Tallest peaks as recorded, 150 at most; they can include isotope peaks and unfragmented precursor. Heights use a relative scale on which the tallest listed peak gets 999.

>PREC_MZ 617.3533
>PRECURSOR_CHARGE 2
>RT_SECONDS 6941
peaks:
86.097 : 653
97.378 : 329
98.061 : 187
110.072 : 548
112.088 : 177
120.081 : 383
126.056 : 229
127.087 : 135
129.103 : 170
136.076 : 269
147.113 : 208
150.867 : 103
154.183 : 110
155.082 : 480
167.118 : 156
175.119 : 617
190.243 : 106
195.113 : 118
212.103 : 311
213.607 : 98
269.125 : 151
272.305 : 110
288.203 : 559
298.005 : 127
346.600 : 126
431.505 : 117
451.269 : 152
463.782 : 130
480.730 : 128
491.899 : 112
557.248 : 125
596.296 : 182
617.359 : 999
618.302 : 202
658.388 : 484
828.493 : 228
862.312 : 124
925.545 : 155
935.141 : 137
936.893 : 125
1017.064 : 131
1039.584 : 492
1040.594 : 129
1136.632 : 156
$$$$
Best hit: PPGGPGLGIAELR - 0.99
Mods: none
Calculated monoisotopic mass: 1232.6877 Da
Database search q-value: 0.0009
Species: Chlamydomonas reinhardtii
Cleavage: one end was not made by the enzyme
Labelled peaks: 175.119: y(1)+, 288.203: y(2)+, 658.388: y(6)+, 828.493: y(8)+, 925.545: y(9)+, 1039.584: y(11)+, 1136.632: y(12)+, 195.113: b(2)+, 167.118: a(2)+, 212.103: PGG internal, 269.125: GGPG internal, 86.097: immonium L/I, 112.088: immonium R-NH3, 1040.594: y(11)+ iso1

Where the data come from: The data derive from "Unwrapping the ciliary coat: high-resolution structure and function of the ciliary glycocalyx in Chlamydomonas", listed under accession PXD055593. Sample source (organism): Chlamydomonas reinhardtii. Recorded for this sample: strain: M32; genotype: wild type; material: isolated cilia. The protease used was trypsin. MS instrument: Q Exactive HF | fragmentation: HCD.